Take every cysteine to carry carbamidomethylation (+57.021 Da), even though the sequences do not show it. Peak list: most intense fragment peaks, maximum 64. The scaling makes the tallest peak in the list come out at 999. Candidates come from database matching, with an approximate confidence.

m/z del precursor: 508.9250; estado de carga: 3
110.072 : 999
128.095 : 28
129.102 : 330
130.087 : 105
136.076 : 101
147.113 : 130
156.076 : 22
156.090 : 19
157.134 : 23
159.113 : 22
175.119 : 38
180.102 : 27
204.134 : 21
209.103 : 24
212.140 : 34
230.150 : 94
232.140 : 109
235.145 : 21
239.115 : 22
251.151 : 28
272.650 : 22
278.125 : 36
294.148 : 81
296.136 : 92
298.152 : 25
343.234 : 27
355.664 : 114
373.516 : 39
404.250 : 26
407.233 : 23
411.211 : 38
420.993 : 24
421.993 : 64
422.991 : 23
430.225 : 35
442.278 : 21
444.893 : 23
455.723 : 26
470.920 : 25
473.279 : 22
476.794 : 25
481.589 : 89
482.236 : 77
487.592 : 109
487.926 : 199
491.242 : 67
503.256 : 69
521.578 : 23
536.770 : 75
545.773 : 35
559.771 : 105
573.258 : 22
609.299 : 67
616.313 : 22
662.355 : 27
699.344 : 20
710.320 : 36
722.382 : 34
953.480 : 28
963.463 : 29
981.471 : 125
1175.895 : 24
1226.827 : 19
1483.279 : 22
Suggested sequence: HTRAEDLSAHLM(+15.99)K
Assignment confidence: 0.99
Other possibilities: none found
Modifications: oxidation on M12; Explained intensity: 64%; Cleavages seen: 8 of 12; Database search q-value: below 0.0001; Protein match: 3-ketoacyl-CoA thiolase (fadA, B6EGU1); Protein positions: 24-36; Observed mass: 1523.753 Da; Residues whose order the peaks leave open: H1-T2, R3-E5, L7-S8
Fragment assignments:
147.113	y1
294.148	y2
407.233	y3
272.650	y4^2
239.115	b2
298.152	b5^2
710.320	b6
355.664	b6^2
455.723	b8^2
981.471	b9
491.242	b9^2
559.771	b10^2
616.313	b11^2
129.102	y1-H2O
130.087	y1-NH3
230.150	y2-CH4SO
343.234	y3-CH4SO
963.463	b9-H2O
482.236	b9-H2O^2
953.480	a9
487.592	precursor-CH4SO^3
209.103	internal-AH
251.151	internal-HL
278.125	internal-SAH-H2O
296.136	internal-SAH
110.072	immonium H

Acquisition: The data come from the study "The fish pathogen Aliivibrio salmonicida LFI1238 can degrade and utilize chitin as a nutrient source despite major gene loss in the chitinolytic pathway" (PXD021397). Species of origin: Aliivibrio salmonicida LFI1238. Cleaved with trypsin. For these measurements the instrument was Q Exactive and fragmentation was done by HCD.